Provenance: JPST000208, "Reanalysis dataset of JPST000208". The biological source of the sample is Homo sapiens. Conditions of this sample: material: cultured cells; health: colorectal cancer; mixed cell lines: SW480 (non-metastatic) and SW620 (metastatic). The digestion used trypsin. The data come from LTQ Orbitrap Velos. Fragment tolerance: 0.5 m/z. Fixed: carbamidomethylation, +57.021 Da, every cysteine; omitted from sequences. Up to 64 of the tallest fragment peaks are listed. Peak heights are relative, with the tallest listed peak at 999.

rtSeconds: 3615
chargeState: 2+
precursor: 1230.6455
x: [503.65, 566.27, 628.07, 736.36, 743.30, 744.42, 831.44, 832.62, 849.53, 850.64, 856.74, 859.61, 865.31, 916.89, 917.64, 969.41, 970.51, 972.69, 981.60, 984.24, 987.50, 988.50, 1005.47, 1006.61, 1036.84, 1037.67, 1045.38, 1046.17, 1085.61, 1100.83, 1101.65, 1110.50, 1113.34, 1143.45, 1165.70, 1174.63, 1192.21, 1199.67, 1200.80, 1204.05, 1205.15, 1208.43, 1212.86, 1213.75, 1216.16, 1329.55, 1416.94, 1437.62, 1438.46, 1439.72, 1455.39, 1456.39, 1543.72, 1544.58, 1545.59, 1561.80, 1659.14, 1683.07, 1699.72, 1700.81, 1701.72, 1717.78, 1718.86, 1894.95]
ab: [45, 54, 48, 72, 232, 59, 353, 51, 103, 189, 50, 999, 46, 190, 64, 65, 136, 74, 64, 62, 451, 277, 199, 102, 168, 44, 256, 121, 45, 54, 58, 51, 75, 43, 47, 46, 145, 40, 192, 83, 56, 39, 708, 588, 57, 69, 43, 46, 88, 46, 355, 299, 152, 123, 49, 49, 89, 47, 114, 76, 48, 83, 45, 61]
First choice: LQEKEDLQELNDRLAVYIDR (very high)
PTMs: none | Theoretical neutral mass: 2459.2656 Da | Precursor mass error: +4.4 ppm | Cleavages seen: 10 of 19 | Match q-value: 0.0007 | Taxon: Homo sapiens | Neutral mass: 2459.276 Da | Residues the ladder does not order: L1-E3, L7-Q8, L10-D12, A15-V16, Y17-R20
Assigned peaks:
566.27 → y_4
628.07 → b_5
736.36 → y_6
743.30 → b_6
744.42 → b_6 M+1
831.44 → y_7-H2O
832.62 → y_7-H2O M+1
849.53 → y_7
850.64 → y_14-H2O²⁺
859.61 → y_14²⁺
916.89 → y_15²⁺
981.60 → y_16²⁺
984.24 → b_8
987.50 → y_8-H2O
1005.47 → y_8
1006.61 → y_8 M+1
1045.38 → y_17²⁺
1085.61 → a_9
1113.34 → b_9
1208.43 → b_10-H2O
1329.55 → y_11-H2O
1437.62 → b_12-H2O
1438.46 → b_12-NH3
1455.39 → b_12
1456.39 → b_12 M+1
1699.72 → y_14-H2O
1717.78 → y_14
1718.86 → y_14 M+1
1894.95 → b_16